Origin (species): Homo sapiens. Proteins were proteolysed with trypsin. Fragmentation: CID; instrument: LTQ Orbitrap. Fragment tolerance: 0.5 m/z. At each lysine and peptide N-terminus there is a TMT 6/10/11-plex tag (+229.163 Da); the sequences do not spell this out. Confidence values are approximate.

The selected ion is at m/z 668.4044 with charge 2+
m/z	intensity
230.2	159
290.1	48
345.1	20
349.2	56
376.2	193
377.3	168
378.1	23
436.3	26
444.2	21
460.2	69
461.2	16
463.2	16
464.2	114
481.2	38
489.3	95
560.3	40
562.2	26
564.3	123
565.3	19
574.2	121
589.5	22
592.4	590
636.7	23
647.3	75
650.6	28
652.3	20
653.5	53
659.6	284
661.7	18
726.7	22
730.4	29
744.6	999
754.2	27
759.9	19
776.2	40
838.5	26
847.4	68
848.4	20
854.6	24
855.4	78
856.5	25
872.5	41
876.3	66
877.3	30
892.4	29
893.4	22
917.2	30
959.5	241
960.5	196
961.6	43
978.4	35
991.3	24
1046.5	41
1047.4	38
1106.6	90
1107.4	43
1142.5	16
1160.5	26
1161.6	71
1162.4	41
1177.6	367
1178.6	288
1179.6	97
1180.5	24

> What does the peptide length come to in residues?
8 amino acid residues.

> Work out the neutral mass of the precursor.
Multiplying (m/z − 1.00728) by 2 gives a neutral mass of 1334.794 Da.

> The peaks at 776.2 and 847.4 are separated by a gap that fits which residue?
The difference is 71.2, which corresponds to alanine (A), residue mass 71.0.

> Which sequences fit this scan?
FSQPSALK [99%]

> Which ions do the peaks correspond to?
ion	m/z
a1	349.2
y1	376.2
a2	436.3
b2	464.2
y2	489.3
y3	560.3
a3	564.3
b3-H2O	574.2
b3	592.4
y4	647.3
p-H2O++	659.6
y5	744.6
b5	776.2
b6	847.4
b6 M+1	848.4
y6-H2O	854.6
y6-NH3	855.4
y6-NH3 M+1	856.5
y6	872.5
y7	959.5

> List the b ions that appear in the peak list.
b2, b3, b5 and b6.